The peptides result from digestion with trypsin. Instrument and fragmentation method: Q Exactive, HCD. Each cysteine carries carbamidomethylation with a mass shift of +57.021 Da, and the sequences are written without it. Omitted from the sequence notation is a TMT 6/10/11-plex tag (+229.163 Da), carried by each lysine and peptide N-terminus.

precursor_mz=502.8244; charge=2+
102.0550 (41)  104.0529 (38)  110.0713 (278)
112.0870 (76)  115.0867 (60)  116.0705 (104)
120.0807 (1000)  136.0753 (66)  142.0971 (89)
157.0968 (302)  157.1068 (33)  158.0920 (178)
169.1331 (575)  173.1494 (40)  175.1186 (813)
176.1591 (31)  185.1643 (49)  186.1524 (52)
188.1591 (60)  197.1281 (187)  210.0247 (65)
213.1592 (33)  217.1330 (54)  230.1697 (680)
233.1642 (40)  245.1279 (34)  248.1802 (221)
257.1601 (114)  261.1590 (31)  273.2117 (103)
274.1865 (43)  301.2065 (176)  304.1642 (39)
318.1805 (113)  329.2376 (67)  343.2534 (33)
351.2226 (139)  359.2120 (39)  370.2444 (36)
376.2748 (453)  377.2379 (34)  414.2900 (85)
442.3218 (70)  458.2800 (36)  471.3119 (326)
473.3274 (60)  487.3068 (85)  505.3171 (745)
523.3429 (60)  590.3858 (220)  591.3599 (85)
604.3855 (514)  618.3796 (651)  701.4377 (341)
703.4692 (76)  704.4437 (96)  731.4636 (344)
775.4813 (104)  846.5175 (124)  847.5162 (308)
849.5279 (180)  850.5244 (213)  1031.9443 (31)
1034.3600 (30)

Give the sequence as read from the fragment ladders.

Precursor m/z 502.8244 at 2+ works out to 1003.634 Da neutral mass.

y series, C-terminal end first, starting from the mass of water plus a proton (19.018):
y1 175.1186: +156.1008 = R
y2 274.1865: +99.0679 = V
y 591.3599: +317.1734 = an unassigned stretch
y 704.4437: +113.0838 = L/I
From the last y ion to the intact peptide (MH+): 300.20 = A with the terminal +229.16

Take a proton (1.007) as the start and read the b series from the N-terminus:
b1 301.2065: +300.1992 = A with the terminal +229.16
b2 414.2900: +113.0835 = L/I
b3 471.3119: +57.0219 = G
b4 618.3796: +147.0677 = F
b5 731.4636: +113.0840 = L/I
Step from the last b ion to MH+ less water: 255.17 = a mass that would fit R + V

ALGFLVR matches; calculated mass 1003.638 Da. Telling L from I takes more than these masses.

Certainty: 99%
Peak labels:
  112.0870 imm. R-NH3
  120.0807 imm. F
  157.1068 y1-H2O
  158.0920 y1-NH3
  175.1186 y1
  230.1697 cleaved tag
  257.1601 y2-NH3
  273.2117 a1
  274.1865 y2
  301.2065 b1
  318.1805 int(LGF)
  370.2444 y3-NH3
  414.2900 b2
  471.3119 b3
  590.3858 a4
  591.3599 y5
  618.3796 b4
  703.4692 a5
  704.4437 y6
  731.4636 b5